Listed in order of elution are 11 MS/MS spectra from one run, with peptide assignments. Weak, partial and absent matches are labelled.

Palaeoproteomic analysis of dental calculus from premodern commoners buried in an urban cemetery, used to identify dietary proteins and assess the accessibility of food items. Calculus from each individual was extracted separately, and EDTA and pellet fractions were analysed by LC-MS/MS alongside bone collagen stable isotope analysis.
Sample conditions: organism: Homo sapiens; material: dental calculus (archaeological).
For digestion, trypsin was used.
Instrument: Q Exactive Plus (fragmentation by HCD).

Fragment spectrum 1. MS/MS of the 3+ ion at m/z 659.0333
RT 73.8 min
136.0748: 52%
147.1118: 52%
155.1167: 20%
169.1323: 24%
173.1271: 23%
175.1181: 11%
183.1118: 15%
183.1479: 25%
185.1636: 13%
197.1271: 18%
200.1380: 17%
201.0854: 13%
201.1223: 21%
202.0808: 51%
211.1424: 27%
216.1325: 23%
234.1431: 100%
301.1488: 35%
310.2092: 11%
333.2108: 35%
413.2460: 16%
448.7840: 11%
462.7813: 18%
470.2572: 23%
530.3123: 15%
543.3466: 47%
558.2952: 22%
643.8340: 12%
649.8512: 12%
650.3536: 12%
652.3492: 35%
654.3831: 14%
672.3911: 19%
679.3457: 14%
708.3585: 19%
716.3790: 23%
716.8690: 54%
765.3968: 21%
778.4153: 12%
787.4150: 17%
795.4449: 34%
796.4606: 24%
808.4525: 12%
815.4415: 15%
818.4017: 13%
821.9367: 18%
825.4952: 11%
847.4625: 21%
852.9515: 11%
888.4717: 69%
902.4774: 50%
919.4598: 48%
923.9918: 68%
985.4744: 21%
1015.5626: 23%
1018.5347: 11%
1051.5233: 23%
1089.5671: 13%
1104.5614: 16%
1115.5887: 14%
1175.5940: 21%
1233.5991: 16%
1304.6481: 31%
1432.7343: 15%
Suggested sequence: KAADGR[Methyl]VLVYTDEPLVSK
Estimated probability: 0.80
Runners-up: KAAD[Methyl]GRVLVYTDEPLVSK 0.05
Peak assignments for the leading candidate: 136.0748: Y immonium, 147.1118: y1, 183.1118: b2-NH3, 183.1479: internal PL-CO, 200.1380: b2, 211.1424: internal PL, 216.1325: y2-H2O, 234.1431: y2, 310.2092: internal PLV, 333.2108: y3, 413.2460: b8²⁺, 462.7813: b9²⁺, 543.3466: y5, 643.8340: b12-NH3²⁺, 652.3492: b12²⁺, 654.3831: y6-H2O, 672.3911: y6, 708.3585: b13-NH3²⁺, 716.8690: b13²⁺, 765.3968: b14²⁺, 787.4150: y7, 795.4449: y14²⁺, 821.9367: b15²⁺, 825.4952: b8, 852.9515: y15²⁺, 923.9918: y17²⁺, 1051.5233: y9, 1432.7343: b13

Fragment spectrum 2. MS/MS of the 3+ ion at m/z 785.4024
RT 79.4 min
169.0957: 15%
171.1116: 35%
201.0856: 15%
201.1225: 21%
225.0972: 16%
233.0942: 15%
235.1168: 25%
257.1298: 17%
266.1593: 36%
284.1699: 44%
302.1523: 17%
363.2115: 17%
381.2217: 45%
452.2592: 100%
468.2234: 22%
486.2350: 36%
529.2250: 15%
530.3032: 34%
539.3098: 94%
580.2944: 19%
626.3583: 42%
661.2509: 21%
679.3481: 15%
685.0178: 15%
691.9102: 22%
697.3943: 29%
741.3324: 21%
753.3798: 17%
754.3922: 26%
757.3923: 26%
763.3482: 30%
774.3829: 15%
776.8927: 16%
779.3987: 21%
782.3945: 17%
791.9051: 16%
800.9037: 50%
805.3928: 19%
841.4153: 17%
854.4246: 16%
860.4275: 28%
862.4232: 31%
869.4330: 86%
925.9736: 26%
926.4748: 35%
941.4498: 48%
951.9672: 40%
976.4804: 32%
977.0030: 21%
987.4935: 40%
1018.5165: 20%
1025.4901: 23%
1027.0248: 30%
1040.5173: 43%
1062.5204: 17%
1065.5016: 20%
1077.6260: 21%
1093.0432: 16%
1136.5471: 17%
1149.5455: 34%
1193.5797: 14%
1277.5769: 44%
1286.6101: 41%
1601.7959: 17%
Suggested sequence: no peptide assigned

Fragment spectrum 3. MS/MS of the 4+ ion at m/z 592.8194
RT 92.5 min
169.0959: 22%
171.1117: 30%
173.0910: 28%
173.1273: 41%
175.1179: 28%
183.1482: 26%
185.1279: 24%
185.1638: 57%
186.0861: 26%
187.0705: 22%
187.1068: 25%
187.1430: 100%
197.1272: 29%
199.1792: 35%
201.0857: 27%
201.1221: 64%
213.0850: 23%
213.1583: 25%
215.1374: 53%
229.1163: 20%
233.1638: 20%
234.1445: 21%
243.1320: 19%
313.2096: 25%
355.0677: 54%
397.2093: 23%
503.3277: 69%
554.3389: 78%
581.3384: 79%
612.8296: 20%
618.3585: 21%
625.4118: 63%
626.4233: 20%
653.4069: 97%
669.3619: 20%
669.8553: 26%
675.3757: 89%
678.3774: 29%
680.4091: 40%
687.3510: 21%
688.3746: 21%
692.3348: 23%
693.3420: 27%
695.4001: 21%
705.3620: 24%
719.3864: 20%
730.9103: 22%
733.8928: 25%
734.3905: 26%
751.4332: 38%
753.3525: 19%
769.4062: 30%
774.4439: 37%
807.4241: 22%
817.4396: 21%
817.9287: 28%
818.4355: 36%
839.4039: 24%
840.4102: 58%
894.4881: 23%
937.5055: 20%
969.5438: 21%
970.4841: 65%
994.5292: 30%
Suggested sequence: VIRANVPLSEM[Oxidation]FGYVGDLRSK via the M+1 peak
Estimated probability: 0.95
Runners-up: VIRANVP[Oxidation]LSEMFGYVGDLRSK via the M+1 peak 0.05
Peak assignments for the leading candidate: 185.1638: a2, 213.1583: b2, 234.1445: y2, 503.3277: y4, 554.3389: b5, 618.3585: y5, 625.4118: a6, 653.4069: b6, 675.3757: y6, 774.4439: y7, 937.5055: y8, 994.5292: y9

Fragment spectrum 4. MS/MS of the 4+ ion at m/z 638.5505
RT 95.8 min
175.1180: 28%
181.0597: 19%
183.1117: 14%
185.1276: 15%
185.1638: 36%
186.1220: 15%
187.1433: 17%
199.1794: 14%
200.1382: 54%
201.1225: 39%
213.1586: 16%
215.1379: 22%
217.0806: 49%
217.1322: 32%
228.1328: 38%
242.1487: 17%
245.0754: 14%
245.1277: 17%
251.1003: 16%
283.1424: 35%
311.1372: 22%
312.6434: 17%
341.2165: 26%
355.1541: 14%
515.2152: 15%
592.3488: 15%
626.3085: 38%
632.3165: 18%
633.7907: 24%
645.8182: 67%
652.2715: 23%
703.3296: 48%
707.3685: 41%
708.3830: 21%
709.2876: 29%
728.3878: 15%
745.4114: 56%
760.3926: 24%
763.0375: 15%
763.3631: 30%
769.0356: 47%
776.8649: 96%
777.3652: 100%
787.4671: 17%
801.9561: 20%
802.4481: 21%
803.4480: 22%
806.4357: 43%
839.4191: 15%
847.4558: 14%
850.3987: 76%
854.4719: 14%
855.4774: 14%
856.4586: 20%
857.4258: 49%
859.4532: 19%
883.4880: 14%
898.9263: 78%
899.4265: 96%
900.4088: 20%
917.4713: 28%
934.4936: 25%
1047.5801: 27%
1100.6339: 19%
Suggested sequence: DEGGRHTPFFDNYRPQFYFR via the M+2 peak
Estimated probability: 0.99
Runners-up: none
Peak assignments: 175.1180: y1, 217.0806: a2, 245.0754: b2, 515.2152: b5, 632.3165: y4, 633.7907: precursor-NH3⁴⁺, 645.8182: y9²⁺, 652.2715: b6, 703.3296: y10²⁺, 769.0356: y18³⁺, 776.8649: y11²⁺, 777.3652: y11²⁺ iso1, 850.3987: y12²⁺, 857.4258: y6, 898.9263: y13²⁺, 899.4265: y13²⁺ iso1

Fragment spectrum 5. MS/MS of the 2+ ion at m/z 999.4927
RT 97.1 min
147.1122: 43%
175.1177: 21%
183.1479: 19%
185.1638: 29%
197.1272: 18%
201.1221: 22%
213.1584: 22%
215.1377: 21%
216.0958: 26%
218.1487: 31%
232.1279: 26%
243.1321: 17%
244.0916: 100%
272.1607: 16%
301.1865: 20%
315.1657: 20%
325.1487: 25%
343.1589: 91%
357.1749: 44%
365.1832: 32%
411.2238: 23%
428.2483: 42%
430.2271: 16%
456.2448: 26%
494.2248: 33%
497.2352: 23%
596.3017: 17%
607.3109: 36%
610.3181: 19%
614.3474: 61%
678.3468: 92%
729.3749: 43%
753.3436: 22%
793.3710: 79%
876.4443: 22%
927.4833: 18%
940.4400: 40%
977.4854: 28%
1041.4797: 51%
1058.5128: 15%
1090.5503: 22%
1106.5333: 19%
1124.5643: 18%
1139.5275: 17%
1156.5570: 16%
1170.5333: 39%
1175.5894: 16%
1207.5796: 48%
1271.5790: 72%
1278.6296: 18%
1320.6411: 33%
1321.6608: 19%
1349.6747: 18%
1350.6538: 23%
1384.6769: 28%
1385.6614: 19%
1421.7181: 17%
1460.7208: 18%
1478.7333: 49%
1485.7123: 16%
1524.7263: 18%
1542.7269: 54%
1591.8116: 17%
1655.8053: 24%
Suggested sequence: VN[Deamidated]QIGTLTETFDAIEM[Oxidation]AK
Estimated probability: 0.90
Runners-up: VNQ[Deamidated]IGTLTETFDAIEM[Oxidation]AK 0.05
Peak assignments for the leading candidate: 147.1122: y1, 197.1272: internal TL-H2O, 201.1221: y2-NH3, 215.1377: internal TL, 216.0958: internal N[Deamidated]Q-CO, 218.1487: y2, 243.1321: internal IE, 244.0916: internal N[Deamidated]Q, 272.1607: internal IGT, 301.1865: y3-CH4SO, 315.1657: a3, 325.1487: b3-H2O, 343.1589: b3, 357.1749: internal N[Deamidated]QI, 365.1832: y3, 428.2483: a4, 430.2271: y4-CH4SO, 456.2448: b4, 494.2248: y4, 596.3017: b6-H2O, 607.3109: y5, 614.3474: y6-CH4SO, 678.3468: y6, 729.3749: y7-CH4SO, 793.3710: y7, 876.4443: y8-CH4SO, 940.4400: y8, 977.4854: y9-CH4SO, 1041.4797: y9, 1106.5333: y10-CH4SO, 1170.5333: y10, 1207.5796: y11-CH4SO, 1271.5790: y11, 1320.6411: b12, 1384.6769: y12, 1421.7181: y13-CH4SO, 1478.7333: y14-CH4SO, 1485.7123: y13, 1524.7263: y14-H2O, 1542.7269: y14, 1591.8116: y15-CH4SO, 1655.8053: y15

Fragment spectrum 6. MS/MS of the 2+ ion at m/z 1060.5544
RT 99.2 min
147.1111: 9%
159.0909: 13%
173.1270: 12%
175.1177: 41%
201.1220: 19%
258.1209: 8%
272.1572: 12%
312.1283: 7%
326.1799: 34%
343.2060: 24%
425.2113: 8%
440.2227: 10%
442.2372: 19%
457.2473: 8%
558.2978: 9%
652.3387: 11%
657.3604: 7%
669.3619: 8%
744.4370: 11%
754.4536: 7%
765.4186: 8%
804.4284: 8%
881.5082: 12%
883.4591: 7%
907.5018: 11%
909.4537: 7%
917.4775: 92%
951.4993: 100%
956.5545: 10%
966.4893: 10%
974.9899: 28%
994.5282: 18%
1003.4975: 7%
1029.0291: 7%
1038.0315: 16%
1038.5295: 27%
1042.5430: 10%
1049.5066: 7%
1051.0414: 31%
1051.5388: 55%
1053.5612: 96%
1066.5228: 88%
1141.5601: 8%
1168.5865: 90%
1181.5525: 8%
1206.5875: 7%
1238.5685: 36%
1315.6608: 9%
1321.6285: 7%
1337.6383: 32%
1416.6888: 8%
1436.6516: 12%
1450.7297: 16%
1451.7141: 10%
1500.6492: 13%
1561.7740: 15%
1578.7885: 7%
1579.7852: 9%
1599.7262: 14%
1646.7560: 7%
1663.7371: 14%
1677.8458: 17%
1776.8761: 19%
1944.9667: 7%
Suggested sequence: IGDRVQIVGDDFFVTNPAR via the M+1 peak
Estimated probability: 0.99
Runners-up: none
Peak assignments: 173.1270: internal VT-CO, 175.1177: y1, 201.1220: internal VT, 326.1799: y3-NH3, 343.2060: y3, 425.2113: b4-NH3, 440.2227: y4-NH3, 442.2372: b4, 457.2473: y4, 558.2978: y5, 652.3387: b6-NH3, 657.3604: y6, 669.3619: b6, 765.4186: b7-NH3, 804.4284: y7, 881.5082: b8, 917.4775: y16²⁺, 951.4993: y8, 974.9899: y17²⁺, 1003.4975: y18²⁺, 1049.5066: y9-NH3, 1051.0414: precursor-H2O²⁺, 1051.5388: precursor-H2O²⁺ iso1, 1053.5612: b10, 1066.5228: y9, 1168.5865: b11, 1181.5525: y10, 1238.5685: y11, 1315.6608: b12, 1337.6383: y12, 1450.7297: y13, 1578.7885: y14, 1579.7852: y14 iso1, 1677.8458: y15, 1776.8761: b16, 1944.9667: b18

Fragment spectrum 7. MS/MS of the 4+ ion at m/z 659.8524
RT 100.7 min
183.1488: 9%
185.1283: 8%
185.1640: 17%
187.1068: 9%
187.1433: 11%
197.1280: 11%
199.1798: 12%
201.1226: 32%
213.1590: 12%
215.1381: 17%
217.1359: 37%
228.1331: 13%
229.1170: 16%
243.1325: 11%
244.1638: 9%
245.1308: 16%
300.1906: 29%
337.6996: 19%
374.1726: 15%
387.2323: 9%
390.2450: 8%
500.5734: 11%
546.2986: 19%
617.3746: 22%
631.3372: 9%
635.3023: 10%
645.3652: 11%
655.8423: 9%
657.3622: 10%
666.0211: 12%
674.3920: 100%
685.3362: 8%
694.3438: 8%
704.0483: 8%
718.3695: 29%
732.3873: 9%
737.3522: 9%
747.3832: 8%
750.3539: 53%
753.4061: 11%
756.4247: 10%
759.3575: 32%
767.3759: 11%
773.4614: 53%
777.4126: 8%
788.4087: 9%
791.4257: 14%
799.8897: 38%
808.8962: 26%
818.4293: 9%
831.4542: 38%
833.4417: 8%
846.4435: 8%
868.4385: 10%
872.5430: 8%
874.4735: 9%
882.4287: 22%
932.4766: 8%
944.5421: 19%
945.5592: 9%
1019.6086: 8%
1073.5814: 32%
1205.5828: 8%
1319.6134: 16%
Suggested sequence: VMHEYERLFNPTVFVVGGGISRK via the M+1 peak
Estimated probability: 0.90
Runners-up: none
Peak assignments: 201.1226: internal TV, 228.1331: internal GGI, 337.6996: y7²⁺, 387.2323: y8²⁺, 390.2450: y3, 546.2986: internal ERLF, 617.3746: y6, 657.3622: y7-NH3, 674.3920: y7, 750.3539: b12-H2O²⁺, 756.4247: y8-NH3, 759.3575: b12²⁺, 773.4614: y8, 799.8897: b13-H2O²⁺, 808.8962: b13²⁺, 872.5430: y9, 882.4287: b14²⁺, 1019.6086: y10, 1205.5828: b9, 1319.6134: b10

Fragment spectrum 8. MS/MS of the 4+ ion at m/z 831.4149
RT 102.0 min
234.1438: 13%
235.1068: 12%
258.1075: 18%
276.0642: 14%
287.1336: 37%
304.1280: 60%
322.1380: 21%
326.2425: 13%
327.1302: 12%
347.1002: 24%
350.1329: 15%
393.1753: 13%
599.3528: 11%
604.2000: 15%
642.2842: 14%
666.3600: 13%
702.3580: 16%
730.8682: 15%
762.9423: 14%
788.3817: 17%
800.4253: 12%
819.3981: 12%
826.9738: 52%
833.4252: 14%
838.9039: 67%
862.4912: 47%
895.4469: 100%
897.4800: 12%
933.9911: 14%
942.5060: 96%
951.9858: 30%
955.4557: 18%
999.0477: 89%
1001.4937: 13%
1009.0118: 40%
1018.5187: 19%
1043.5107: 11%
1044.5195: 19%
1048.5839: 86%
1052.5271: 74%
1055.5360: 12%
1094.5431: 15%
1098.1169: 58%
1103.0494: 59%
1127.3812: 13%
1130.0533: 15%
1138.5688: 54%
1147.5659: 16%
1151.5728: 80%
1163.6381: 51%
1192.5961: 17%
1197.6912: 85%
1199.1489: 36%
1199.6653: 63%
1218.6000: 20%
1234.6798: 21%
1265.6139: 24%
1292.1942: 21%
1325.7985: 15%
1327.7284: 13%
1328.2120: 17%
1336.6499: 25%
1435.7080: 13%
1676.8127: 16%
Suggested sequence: GTYADC[Carbamidomethyl]ADAAMVVIC[Carbamidomethyl]AGAAQKPGETRLQLVGK via the M+1 peak
Estimated probability: 0.99
Runners-up: none
Peak assignments: 235.1068: internal YA, 258.1075: internal ADA, 276.0642: internal DC[Carbamidomethyl], 304.1280: b3-H2O, 322.1380: b3, 347.1002: internal ADC[Carbamidomethyl], 350.1329: internal YAD, 393.1753: b4, 599.3528: y11²⁺, 666.3600: y19³⁺, 762.9423: y14²⁺, 826.9738: y16²⁺, 862.4912: y17²⁺, 933.9911: y18-NH3²⁺, 942.5060: y18²⁺, 999.0477: y19²⁺, 1048.5839: y20²⁺, 1098.1169: y21²⁺, 1163.6381: y22²⁺, 1197.6912: y11, 1199.1489: y23²⁺, 1234.6798: y24²⁺, 1292.1942: y25²⁺, 1325.7985: y12

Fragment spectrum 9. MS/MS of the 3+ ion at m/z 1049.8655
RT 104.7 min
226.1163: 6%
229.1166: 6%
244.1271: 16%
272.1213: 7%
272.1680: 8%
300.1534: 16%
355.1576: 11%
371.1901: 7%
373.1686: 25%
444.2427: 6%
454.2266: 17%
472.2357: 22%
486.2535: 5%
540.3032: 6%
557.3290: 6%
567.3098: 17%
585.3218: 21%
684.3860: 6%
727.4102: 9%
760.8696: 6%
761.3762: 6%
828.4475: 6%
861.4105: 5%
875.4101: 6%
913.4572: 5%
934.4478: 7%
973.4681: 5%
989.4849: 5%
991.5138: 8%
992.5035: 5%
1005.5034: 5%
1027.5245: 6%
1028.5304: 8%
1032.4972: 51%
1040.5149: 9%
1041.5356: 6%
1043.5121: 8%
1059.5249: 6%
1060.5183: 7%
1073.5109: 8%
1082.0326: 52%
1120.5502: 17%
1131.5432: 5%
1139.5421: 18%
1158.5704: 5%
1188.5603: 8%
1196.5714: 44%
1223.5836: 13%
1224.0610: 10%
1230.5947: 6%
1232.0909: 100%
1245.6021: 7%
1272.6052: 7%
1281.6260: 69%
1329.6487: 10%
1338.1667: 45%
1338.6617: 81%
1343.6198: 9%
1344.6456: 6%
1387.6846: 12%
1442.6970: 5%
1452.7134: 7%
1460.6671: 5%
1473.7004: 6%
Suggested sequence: TAAEVLVANDVPVFAEREDEYTPTPAVSR via the M+1 peak
Estimated probability: 0.99
Runners-up: none
Peak assignments: 226.1163: b3-H2O, 229.1166: internal EV, 244.1271: b3, 272.1213: internal AAE, 300.1534: internal AEV, 355.1576: b4-H2O, 371.1901: internal AAEV, 373.1686: b4, 444.2427: a5, 454.2266: b5-H2O, 472.2357: b5, 557.3290: a6, 567.3098: b6-H2O, 585.3218: b6, 684.3860: b7, 727.4102: y7, 760.8696: y13²⁺, 761.3762: y13²⁺ iso1, 828.4475: y8, 934.4478: y16²⁺, 991.5138: y9, 1005.5034: b19-NH3²⁺, 1032.4972: y18²⁺, 1043.5121: precursor-H2O³⁺, 1073.5109: y19-NH3²⁺, 1082.0326: y19²⁺, 1120.5502: y10, 1139.5421: y20²⁺, 1196.5714: y21²⁺, 1223.5836: y22-NH3²⁺, 1232.0909: y22²⁺, 1272.6052: y23-H2O²⁺, 1281.6260: y23²⁺, 1329.6487: y24-NH3²⁺, 1338.1667: y24²⁺, 1338.6617: y24²⁺ iso1, 1387.6846: y25²⁺

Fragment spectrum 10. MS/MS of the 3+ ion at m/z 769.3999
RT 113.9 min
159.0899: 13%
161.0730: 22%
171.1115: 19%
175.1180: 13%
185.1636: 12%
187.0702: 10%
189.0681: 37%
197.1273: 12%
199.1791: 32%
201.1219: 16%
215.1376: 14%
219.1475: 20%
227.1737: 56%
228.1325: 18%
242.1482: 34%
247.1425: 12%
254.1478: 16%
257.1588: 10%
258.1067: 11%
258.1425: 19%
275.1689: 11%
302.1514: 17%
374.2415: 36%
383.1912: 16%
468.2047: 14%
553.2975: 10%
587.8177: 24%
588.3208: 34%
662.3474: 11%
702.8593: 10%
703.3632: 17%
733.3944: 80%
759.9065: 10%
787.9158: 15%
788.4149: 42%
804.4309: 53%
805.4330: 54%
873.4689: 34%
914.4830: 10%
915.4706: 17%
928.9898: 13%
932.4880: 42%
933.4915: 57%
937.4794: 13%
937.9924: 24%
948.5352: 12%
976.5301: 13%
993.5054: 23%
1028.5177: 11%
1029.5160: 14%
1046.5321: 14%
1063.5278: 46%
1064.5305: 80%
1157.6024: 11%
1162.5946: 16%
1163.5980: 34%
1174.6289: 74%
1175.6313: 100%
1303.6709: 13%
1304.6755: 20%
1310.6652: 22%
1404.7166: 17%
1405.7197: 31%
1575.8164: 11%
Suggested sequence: GMLQEGLGLTEPEAFRWIQK via the M+3 peak
Estimated probability: 0.80
Runners-up: GMLQ[Deamidated]EGLGLTEPEAFRWIQK via the M+2 peak 0.10
Peak assignments for the leading candidate: 159.0899: W immonium, 161.0730: a2, 189.0681: b2, 257.1588: y2-H2O, 258.1425: y2-NH3, 275.1689: y2, 302.1514: b3, 587.8177: y9²⁺, 588.3208: y9²⁺ iso1, 702.8593: y11²⁺, 703.3632: y11²⁺ iso1, 787.9158: y13²⁺, 788.4149: y13²⁺ iso1, 937.4794: y16²⁺, 948.5352: y7, 1157.6024: y9-NH3, 1174.6289: y9, 1175.6313: y9 iso1, 1303.6709: y10, 1304.6755: y10 iso1, 1404.7166: y11, 1405.7197: y11 iso1

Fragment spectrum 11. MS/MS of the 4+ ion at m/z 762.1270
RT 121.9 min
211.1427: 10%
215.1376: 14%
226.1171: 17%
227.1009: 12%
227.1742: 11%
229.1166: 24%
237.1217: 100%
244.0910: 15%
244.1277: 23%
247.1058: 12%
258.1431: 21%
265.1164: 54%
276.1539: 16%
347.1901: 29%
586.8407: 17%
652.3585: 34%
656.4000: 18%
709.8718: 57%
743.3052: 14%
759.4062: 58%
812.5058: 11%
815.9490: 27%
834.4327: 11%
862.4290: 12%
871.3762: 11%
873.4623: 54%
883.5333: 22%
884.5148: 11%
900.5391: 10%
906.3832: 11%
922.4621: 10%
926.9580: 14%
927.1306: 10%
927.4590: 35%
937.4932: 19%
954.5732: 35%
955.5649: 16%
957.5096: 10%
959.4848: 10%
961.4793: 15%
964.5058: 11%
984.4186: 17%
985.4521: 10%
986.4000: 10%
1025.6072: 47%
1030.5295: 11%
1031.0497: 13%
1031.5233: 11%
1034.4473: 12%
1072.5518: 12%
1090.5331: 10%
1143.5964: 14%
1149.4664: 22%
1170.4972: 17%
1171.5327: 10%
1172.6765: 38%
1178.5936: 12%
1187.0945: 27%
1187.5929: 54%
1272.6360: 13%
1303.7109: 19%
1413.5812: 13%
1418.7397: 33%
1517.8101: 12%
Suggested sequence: YTYDKPESWQDLVDMFAAARPVIAEK via the M+2 peak
Estimated probability: 0.99
Runners-up: none
Peak assignments: 227.1009: internal PE, 229.1166: internal DL, 237.1217: a2, 244.0910: internal QD, 244.1277: internal DK, 247.1058: b2-H2O, 258.1431: y2-H2O, 265.1164: b2, 276.1539: y2, 347.1901: y3, 586.8407: y11²⁺, 652.3585: y12²⁺, 656.4000: y6, 709.8718: y13²⁺, 759.4062: y14²⁺, 812.5058: y7, 815.9490: y15²⁺, 834.4327: y22³⁺, 873.4623: y16²⁺, 883.5333: y8, 927.1306: y24³⁺, 927.4590: y24³⁺ iso1, 937.4932: y17²⁺, 954.5732: y9, 984.4186: b8, 1025.6072: y10, 1030.5295: y18²⁺, 1170.4972: b9, 1172.6765: y11, 1178.5936: y21-NH3²⁺, 1187.0945: y21²⁺, 1187.5929: y21²⁺ iso1, 1303.7109: y12, 1413.5812: b11, 1418.7397: y13, 1517.8101: y14